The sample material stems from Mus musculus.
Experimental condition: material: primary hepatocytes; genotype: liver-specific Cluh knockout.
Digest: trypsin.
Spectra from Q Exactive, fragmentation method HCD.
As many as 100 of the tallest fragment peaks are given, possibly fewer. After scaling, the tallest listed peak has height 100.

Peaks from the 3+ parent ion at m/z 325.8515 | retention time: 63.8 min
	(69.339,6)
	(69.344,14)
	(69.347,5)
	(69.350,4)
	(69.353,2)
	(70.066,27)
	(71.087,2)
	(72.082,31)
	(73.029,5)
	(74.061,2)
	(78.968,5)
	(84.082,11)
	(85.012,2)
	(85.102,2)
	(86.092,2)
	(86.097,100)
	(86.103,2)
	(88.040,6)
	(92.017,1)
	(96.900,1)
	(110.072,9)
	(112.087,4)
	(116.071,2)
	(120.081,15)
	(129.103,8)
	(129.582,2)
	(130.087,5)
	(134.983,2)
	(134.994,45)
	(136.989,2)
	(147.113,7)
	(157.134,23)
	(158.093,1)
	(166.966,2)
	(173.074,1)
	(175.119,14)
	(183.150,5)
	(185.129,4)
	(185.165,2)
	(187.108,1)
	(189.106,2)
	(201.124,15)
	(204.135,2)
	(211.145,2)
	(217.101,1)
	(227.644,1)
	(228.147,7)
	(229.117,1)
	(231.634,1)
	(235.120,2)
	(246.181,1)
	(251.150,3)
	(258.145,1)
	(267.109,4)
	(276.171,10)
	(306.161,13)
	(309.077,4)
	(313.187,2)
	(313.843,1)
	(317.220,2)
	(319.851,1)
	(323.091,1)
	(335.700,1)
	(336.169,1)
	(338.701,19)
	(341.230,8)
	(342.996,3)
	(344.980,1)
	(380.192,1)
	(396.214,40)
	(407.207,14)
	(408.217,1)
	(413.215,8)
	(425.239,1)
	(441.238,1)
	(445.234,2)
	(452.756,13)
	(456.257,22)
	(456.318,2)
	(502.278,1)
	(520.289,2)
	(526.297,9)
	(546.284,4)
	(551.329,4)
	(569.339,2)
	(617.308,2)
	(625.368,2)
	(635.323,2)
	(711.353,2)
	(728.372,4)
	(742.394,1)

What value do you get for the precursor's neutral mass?
The expression (m/z − 1.00728) × 3 evaluates to 974.533 Da.

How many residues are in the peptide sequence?
8 residues in total.

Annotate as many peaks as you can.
{"74.061": "Imm-T", "86.097": "Imm-L/I", "88.040": "Imm-D", "112.087": "Imm-R-NH3", "158.093": "y_1-NH3", "175.119": "y_1", "228.147": "b_2", "276.171": "b_5-H2O++", "306.161": "y_2", "319.851": "p-H2O+++", "335.700": "b_6++", "341.230": "b_3", "407.207": "y_3", "456.257": "b_4", "502.278": "y_4-H2O", "520.289": "y_4", "551.329": "b_5-H2O", "569.339": "b_5", "617.308": "y_5-H2O", "635.323": "y_5"}

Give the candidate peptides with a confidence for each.
RALDLTMR, probability 99%

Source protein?
Cytochrome b-c1 complex subunit 7 (Uqcrb, Q9D855), residues 65 to 72.

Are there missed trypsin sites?
Count: 1. Location: after R1.

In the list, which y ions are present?
y1, y2, y3, y4 and y5.